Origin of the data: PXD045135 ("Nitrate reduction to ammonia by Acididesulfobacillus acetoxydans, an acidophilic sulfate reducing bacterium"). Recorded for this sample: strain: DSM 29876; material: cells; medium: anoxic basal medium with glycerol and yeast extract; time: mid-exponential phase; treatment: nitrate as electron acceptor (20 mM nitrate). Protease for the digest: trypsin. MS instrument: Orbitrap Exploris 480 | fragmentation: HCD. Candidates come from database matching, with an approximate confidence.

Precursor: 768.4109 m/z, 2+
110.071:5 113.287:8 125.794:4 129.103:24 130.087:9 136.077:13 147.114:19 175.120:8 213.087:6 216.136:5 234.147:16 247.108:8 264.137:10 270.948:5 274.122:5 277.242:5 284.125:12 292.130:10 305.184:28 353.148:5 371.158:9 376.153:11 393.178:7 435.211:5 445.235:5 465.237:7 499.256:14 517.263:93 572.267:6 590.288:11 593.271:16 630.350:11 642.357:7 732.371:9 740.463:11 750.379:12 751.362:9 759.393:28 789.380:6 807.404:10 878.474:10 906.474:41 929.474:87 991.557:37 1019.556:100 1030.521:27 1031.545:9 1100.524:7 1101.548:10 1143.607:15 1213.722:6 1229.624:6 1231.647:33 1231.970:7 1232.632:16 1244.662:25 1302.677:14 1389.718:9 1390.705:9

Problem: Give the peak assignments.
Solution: 147.114 y1; 234.147 y2; 305.184 y3; 517.263 y5; 630.350 y6; 593.271 b5; 807.404 b7; 906.474 b8; 1019.556 b9; 1231.647 b11; 1302.677 b12; 1389.718 b13; 129.103 y1-H2O; 130.087 y1-NH3; 216.136 y2-H2O; 499.256 y5-H2O; 878.474 a8; 991.557 a9; 213.087 internal PD; 284.125 internal PDA; 371.158 internal PDAS; 136.077 Y immonium

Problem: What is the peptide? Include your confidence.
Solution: RTYGDLTVIPDASK
Estimated confidence: almost certain, 99%

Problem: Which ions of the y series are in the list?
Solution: y1, y2, y3, y5 and y6.

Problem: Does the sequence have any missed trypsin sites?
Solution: Missed cleavage count: 1; located after R1.